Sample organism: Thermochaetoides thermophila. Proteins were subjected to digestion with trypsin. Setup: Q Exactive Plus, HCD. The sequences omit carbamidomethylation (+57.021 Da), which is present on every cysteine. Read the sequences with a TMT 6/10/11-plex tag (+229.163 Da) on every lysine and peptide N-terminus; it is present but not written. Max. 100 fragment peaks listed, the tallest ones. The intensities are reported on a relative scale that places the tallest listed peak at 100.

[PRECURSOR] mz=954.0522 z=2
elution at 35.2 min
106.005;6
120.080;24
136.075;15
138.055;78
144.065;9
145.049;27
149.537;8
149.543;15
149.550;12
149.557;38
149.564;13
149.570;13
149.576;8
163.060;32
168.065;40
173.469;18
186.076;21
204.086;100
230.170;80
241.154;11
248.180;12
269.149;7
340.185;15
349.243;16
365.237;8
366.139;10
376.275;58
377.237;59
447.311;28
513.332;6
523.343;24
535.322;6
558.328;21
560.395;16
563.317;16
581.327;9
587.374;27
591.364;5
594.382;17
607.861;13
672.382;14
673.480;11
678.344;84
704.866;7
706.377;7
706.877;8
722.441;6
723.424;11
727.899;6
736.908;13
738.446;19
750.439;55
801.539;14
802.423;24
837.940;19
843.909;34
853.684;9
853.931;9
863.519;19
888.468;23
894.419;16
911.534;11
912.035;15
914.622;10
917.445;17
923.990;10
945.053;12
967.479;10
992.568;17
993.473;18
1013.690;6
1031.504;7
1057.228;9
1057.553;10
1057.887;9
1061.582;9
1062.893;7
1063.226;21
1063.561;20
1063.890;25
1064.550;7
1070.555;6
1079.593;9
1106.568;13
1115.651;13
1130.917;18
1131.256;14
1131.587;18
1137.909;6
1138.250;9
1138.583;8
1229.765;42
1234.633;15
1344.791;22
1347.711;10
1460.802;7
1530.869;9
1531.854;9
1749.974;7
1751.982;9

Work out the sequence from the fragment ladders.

The precursor at m/z 954.0522, charge 2+, has a neutral mass of 1906.090 Da.

y series, C-terminal residue first, counted from water plus a proton (19.018):
y1 376.275: +357.257 = K(+229.16)
y2 447.311: +71.036 = A
y3 560.395: +113.084 = L/I
y4 673.480: +113.085 = L/I
y5 801.539: +128.059 = Q
y6 914.622: +113.083 = L/I
y7 1013.690: +99.068 = V
y9 1229.765: +216.075 = a gap that may be D + T, or E + S (this step gives no order)
y10 1344.791: +115.026 = maybe D
y11 1530.869: +186.078 = W
Taking the last y ion from MH+ leaves 376.23 = F with the terminal +229.16

b series from the N-terminal end, starting value H+ (1.007):
b1 377.237: +376.230 = F with the terminal +229.16
b2 563.317: +186.080 = W
b3 678.344: +115.027 = maybe D
b5 894.419: +216.075 = a gap that may be D + T, or E + S (this step gives no order)
b7 1106.568: +212.149 = a gap that may be L/I + V (this step gives no order)
b8 1234.633: +128.065 = Q
b9 1347.711: +113.078 = L/I
b10 1460.802: +113.091 = L/I
Delta (MH+ - H2O - last b): 428.28 = a gap that may be A + K(+229.16) (this step gives no order)

These singly charged ions give only part of the sequence: FW<115.027><216.075>VLQLLAK. I and L are not distinguished.

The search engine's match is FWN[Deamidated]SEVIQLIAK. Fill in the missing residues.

115.027 = N[Deamidated] (calculated 115.027)
216.075 = SE (calculated 216.075)
Its calculated mass is 1906.097 Da, and the precursor gives 1906.090.

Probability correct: 99%
Assigned peaks:
* 120.080 = imm(F)
* 230.170 = intact tag
* 349.243 = a1
* 376.275 = y1
* 377.237 = b1
* 447.311 = y2
* 535.322 = a2
* 560.395 = y3
* 563.317 = b2
* 673.480 = y4
* 678.344 = b3
* 801.539 = y5
* 894.419 = b5
* 914.622 = y6
* 945.053 = prec-H2O²⁺
* 1013.690 = y7
* 1106.568 = b7
* 1229.765 = y9
* 1234.633 = b8
* 1344.791 = y10
* 1347.711 = b9
* 1460.802 = b10
* 1530.869 = y11